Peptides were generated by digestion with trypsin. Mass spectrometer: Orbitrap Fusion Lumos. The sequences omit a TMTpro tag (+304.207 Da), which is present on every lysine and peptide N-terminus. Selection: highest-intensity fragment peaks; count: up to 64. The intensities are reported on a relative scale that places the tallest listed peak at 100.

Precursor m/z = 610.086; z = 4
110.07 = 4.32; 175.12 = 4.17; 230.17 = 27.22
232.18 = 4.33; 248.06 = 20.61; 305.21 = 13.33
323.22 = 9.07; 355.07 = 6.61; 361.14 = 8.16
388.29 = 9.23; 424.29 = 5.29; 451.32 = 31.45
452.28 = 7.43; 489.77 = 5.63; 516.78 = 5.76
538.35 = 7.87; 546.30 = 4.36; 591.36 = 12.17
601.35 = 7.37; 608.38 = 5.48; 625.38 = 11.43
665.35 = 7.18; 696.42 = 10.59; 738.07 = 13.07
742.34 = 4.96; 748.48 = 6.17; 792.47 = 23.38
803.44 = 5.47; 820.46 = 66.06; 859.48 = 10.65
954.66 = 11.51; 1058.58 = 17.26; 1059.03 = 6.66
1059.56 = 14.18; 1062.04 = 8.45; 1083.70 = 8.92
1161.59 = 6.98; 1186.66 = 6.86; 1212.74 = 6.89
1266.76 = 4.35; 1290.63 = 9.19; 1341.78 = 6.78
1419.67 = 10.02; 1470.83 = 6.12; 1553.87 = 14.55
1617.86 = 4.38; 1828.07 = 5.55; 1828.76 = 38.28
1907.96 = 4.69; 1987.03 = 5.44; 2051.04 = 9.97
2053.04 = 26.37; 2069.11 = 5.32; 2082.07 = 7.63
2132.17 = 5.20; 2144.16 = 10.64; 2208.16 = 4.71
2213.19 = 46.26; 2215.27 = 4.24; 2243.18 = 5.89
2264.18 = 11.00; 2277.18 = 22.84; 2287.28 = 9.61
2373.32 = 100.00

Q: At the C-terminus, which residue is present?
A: Residue: lysine (K).

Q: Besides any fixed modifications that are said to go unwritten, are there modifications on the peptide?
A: Yes. Reportable: oxidation on M5.

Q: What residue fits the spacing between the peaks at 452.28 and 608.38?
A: The separation is 156.10, consistent with arginine (R) at residue mass 156.10.

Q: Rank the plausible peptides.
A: FRPDM[Oxidation]EEEEAKK
Assignment confidence: 99%

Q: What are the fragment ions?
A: b4 820.46; y1 451.32; a4 792.47; y8-CH4SO 1553.87; cleaved tag 305.21; b2-NH3 591.36; y3 954.66; b9-CH4SO 1419.67; b8-CH4SO 1290.63; y4 1083.70; b1 452.28; b7-CH4SO 1161.59; y5 1212.74; y6 1341.78; y7 1470.83; b2 608.38; b4-NH3 803.44; a1 424.29; b9 2+ 742.34; y8 1617.86

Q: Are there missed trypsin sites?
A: 1 missed: after K11.

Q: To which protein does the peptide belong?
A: Proteasome subunit beta type-7 (Psmb7, P70195), residues 185 to 196.

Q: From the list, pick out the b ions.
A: b1, b2, b4 and b9.